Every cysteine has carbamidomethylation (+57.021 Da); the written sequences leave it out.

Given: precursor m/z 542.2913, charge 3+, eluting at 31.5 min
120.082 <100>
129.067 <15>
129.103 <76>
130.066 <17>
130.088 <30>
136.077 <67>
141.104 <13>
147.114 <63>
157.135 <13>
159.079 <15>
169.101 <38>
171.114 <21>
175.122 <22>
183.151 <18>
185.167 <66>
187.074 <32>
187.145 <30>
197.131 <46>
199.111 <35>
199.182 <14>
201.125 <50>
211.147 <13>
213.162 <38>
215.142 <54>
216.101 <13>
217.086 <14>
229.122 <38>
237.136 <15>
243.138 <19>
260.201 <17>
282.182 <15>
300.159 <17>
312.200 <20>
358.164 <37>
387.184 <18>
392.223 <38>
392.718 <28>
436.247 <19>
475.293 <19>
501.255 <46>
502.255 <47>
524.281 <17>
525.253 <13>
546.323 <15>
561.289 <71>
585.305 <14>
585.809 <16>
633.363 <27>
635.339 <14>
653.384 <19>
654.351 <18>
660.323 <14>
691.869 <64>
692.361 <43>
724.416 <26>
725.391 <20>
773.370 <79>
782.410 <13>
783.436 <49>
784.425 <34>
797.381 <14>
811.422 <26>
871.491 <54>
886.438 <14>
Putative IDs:
- ELGFRPEYSASQLK (near certain, 99%)
Modified residues: none
Calculated mass: 1623.8257 Da
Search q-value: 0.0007
From protein: Poly [ADP-ribose] polymerase 1 (PARP1, P09874)
Position in protein: 169-182
Protein's organism: Homo sapiens
Measured neutral mass: 1623.852 Da
Interpreted peaks:
y1: 147.114
y2: 260.201
y4: 475.293
y5: 546.323
y6: 633.363
y12^2+: 691.869
b2: 243.138
b3: 300.159
y1-H2O: 129.103
y1-NH3: 130.088
y11-H2O^2+: 654.351
b7-H2O: 811.422
a2: 215.142
F immonium: 120.082
Y immonium: 136.077

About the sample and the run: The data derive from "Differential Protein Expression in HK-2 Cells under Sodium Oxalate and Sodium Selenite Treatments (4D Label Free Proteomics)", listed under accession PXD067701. Origin (species): Homo sapiens. Conditions of this sample: strain: HK-2; material: cells. Cleavage enzyme: trypsin. Instrument: Q Exactive (fragmentation by HCD).